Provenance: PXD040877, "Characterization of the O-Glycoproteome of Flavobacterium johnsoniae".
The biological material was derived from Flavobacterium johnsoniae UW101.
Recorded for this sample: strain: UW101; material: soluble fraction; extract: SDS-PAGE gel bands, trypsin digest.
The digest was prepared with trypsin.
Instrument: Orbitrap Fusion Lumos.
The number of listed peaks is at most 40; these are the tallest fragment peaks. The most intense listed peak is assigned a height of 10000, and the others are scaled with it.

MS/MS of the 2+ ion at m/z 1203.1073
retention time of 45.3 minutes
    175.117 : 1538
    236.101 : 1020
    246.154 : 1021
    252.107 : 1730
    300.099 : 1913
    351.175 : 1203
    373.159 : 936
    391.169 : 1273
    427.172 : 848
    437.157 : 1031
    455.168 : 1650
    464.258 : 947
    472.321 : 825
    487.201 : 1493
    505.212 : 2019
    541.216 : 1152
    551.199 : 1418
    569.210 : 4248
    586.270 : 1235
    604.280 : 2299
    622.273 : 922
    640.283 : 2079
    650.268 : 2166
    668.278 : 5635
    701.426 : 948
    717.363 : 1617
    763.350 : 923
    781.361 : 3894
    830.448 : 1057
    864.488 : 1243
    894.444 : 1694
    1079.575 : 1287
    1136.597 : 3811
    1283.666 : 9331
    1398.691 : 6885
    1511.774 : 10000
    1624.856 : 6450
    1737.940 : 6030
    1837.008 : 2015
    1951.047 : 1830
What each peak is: y1 = 175.117; y2 = 246.154; internal-HN = 252.107; b2-H2O = 300.099; internal-HNV = 351.175; b3-CH4SO = 391.169; a3 = 427.172; b3-H2O = 437.157; b3 = 455.168; internal-HNVL = 464.258; y4 = 472.321; b4-CH4SO = 505.212; a4 = 541.216; b4-H2O = 551.199; b4 = 569.210; b5-CH4SO = 604.280; a5 = 640.283; b5-H2O = 650.268; b5 = 668.278; y6 = 701.426; b6-CH4SO = 717.363; b6-H2O = 763.350; b6 = 781.361; b7-CH4SO = 830.448; y7 = 864.488; b7 = 894.444; y9 = 1079.575; y10 = 1136.597; y11 = 1283.666; y12 = 1398.691; y13 = 1511.774; y14 = 1624.856; y15 = 1737.940; y16 = 1837.008; y17 = 1951.047
Match: [Acetyl]-M[Oxidation]QHNVLILDFGSQYTQLIAR (99%)
Modified residues: acetylation on the N-terminus and oxidation on M1; Elemental formula: C107H169N29O32S; Calculated monoisotopic mass: 2404.2209 Da; Error: -8.7 ppm; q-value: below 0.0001; Species: Flavobacterium johnsoniae; Neutral mass: 2404.200 Da; Stretches of unproven order: M1-H3, S12-Q13, T15-Q16